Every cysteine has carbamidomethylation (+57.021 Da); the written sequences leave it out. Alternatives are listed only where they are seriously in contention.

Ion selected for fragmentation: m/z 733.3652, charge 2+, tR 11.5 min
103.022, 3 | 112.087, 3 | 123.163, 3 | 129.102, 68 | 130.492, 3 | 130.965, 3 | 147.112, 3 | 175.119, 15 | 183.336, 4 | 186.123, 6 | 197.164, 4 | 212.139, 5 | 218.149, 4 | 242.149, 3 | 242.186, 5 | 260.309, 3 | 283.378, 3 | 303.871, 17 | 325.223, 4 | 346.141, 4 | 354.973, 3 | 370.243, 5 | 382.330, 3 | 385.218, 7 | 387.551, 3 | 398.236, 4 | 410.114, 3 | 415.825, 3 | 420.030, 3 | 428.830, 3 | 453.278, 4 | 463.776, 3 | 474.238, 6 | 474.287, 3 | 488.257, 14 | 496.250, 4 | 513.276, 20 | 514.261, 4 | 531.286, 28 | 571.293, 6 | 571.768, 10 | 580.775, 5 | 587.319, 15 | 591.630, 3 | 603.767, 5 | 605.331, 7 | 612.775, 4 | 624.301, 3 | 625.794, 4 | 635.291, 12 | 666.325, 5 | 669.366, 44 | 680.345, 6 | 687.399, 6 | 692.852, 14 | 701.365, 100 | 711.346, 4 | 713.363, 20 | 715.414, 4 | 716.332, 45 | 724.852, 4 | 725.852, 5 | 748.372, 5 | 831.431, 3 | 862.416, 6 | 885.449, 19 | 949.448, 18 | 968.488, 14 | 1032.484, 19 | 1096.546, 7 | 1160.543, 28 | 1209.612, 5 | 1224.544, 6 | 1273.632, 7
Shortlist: {"KIQM[Oxidation]SNLM[Oxidation]NQAR": "90%"}
Mods: oxidation on M4 and oxidation on M8
Monoisotopic mass: 1464.7177 Da
Mass error: -1.3 ppm
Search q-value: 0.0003
Organism: Homo sapiens
Ions assigned: 175.12 -> y_1, 488.26 -> y_4, 635.29 -> y_5, 748.37 -> y_6, 862.42 -> y_7, 949.45 -> y_8, 1224.54 -> y_10, 612.78 -> y_10++, 242.19 -> b_2, 370.24 -> b_3, 831.43 -> b_7, 571.29 -> y_5-CH4SO, 885.45 -> y_8-CH4SO, 1032.48 -> y_9-CH4SO, 1160.54 -> y_10-CH4SO, 580.78 -> y_10-CH4SO++, 603.77 -> y_10-H2O++, 1273.63 -> y_11-CH4SO, 453.28 -> b_4-CH4SO, 701.37 -> precursor-CH4SO++, 724.85 -> precursor-NH3++, 112.09 -> Imm-R-NH3

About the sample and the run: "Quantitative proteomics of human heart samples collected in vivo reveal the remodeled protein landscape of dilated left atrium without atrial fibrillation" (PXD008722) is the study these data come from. In terms of species, the sample is from Homo sapiens. Protease for the digest: trypsin. Spectra from Q Exactive, fragmentation method HCD.